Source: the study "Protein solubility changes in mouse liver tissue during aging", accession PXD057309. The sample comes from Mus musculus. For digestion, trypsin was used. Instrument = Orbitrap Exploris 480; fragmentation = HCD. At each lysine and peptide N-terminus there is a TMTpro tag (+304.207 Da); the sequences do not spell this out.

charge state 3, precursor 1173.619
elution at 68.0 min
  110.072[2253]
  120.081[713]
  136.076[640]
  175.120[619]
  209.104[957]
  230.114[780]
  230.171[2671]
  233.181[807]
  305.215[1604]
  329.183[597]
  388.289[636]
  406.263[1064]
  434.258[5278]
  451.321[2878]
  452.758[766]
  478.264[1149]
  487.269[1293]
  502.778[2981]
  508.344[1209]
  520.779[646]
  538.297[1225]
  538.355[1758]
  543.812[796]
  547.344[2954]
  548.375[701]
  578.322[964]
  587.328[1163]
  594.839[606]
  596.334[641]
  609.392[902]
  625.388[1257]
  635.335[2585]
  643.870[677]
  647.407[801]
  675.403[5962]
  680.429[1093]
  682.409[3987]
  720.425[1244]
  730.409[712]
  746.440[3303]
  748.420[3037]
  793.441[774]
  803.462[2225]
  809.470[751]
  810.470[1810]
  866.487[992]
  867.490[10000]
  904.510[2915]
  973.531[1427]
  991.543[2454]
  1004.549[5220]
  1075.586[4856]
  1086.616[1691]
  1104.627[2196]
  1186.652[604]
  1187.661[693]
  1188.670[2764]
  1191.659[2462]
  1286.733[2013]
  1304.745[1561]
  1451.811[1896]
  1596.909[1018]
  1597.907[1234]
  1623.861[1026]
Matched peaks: 110.072 (immonium H); 120.081 (immonium F); 136.076 (immonium Y); 209.104 (int AH); 230.114 (int TQ); 305.215 (intact tag); 329.183 (int TQV); 406.263 (a1); 434.258 (b1); 451.321 (y1); 502.778 (y7 2+); 538.297 (y8 2+); 538.355 (y2); 547.344 (b2); 594.839 (y9 2+); 625.388 (y3); 647.407 (a3); 675.403 (b3); 682.409 (y4); 746.440 (b4); 793.441 (y5-NH3); 803.462 (b5); 810.470 (y5); 867.490 (y6); 904.510 (b6); 973.531 (b7-H2O); 991.543 (b7); 1004.549 (y7); 1075.586 (y8); 1086.616 (b8-H2O); 1104.627 (b8); 1188.670 (y9); 1191.659 (b9); 1286.733 (b10-H2O); 1304.745 (b10); 1451.811 (b11); 1623.861 (b13)
Putative peptide: ELQAGTSLSLFGDSYETQVIAHGQGSSK (almost certain)
Modifications: only the fixed ones
Elemental formula: C141[13C]14H246N36[15N]4O52
Theoretical neutral mass: 3517.8186 Da
Source protein: 3-hydroxyanthranilate 3,4-dioxygenase (Haao, Q78JT3)
Protein positions: 193-220
Measured neutral mass: 3517.835 Da